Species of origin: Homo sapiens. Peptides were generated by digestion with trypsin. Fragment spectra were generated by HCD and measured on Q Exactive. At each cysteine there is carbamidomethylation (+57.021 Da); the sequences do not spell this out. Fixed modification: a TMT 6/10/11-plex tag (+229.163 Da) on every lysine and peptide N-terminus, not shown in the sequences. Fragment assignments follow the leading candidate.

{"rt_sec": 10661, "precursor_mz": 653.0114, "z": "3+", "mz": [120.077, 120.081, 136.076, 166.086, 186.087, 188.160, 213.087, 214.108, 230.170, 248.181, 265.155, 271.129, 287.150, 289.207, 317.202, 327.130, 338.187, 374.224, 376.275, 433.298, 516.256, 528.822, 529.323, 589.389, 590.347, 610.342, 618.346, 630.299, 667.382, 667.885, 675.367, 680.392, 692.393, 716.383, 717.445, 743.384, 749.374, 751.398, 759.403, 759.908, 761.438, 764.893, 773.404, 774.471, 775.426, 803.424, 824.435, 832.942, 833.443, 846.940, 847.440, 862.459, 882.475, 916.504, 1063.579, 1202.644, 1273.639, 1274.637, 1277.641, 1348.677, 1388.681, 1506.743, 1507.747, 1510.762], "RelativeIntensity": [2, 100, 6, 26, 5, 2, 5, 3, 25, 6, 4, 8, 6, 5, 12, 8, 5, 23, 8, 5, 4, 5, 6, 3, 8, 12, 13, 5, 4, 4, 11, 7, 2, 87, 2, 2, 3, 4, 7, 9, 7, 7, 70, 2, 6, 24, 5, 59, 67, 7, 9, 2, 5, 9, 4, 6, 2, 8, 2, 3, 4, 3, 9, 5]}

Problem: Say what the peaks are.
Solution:
F immonium	120.081
y1	166.086
internal GQ	186.087
internal PD	213.087
intact tag	230.170
y2	265.155
a1	289.207
b1	317.202
internal PDN	327.130
b2	374.224
internal FRPD	516.256
a4	590.347
b9²⁺	610.342
b4	618.346
b5	675.367
b11²⁺	716.383
b12-NH3²⁺	764.893
b12²⁺	773.404
a6	775.426
b6	803.424
b13²⁺	846.940
b13²⁺ isotope	847.440
b7	916.504
b8	1063.579
b9-NH3	1202.644

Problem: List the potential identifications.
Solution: SGPFGQIFRPDNFVF
Confidence: 0.99
Lower-ranked matches: none found

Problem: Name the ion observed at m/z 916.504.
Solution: The ion observed at m/z 916.504 is b7. It represents the first 7 residues (SGPFGQI), charge 1+.

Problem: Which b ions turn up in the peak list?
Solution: b1, b2, b4, b5, b6, b7, b8, b9, b11, b12 and b13.

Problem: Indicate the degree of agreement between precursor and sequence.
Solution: By calculation the m/z is 653.0105, which means an error of +1.4 ppm.